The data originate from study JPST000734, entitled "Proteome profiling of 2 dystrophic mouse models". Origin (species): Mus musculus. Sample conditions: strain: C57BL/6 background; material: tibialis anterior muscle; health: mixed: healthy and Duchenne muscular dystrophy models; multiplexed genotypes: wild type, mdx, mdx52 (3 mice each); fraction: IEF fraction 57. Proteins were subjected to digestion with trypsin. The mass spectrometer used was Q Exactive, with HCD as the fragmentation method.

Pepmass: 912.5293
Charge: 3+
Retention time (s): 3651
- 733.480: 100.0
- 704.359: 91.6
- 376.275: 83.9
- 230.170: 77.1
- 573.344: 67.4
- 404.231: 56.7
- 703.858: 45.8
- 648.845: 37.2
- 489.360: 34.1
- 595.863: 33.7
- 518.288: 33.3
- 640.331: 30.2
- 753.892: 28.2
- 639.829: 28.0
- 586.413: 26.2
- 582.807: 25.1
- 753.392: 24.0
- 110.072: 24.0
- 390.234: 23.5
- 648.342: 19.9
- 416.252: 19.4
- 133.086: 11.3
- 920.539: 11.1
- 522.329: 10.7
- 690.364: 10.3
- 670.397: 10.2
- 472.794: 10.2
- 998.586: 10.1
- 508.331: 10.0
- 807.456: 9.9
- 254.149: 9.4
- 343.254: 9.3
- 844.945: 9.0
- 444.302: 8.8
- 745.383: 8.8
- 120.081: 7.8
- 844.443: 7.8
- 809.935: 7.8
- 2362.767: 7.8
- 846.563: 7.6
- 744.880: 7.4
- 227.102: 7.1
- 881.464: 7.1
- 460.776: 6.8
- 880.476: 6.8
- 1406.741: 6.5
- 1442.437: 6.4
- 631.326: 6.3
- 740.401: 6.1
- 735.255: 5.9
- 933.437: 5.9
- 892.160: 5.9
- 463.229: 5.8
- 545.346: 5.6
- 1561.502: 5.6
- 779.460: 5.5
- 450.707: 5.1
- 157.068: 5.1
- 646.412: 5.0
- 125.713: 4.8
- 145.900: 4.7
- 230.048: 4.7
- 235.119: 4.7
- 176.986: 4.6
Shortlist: {"[TMT6plex]-LTEPHLDENQVLSALLPFLK[TMT6plex]": "secure, 98%"}
Calculated monoisotopic mass: 2734.5675 Da; Mass error: -0.5 ppm; Cleavages seen: 16 of 19; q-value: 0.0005; Precursor neutral mass: 2734.566 Da
Fragment matches: 110.072 is H immonium, 120.081 is F immonium, 227.102 is int EP, 230.170 is whole tag, 235.119 is int PH, 343.254 is b1, 376.275 is y1, 404.231 is b5^2+, 444.302 is b2, 460.776 is b6^2+, 463.229 is int PHLD, 489.360 is y2, 518.288 is b7^2+, 545.346 is a3, 573.344 is b3, 582.807 is b8^2+, 639.829 is b9^2+, 640.331 is b9^2+ 13C, 670.397 is b4, 703.858 is b10^2+, 733.480 is y4, 744.880 is b11-17^2+, 745.383 is b11-17^2+ 13C, 753.392 is b11^2+, 753.892 is b11^2+ 13C, 779.460 is a5, 807.456 is b5, 809.935 is b12^2+, 844.443 is b13-18^2+, 844.945 is b13-17^2+, 846.563 is y5, 920.539 is b6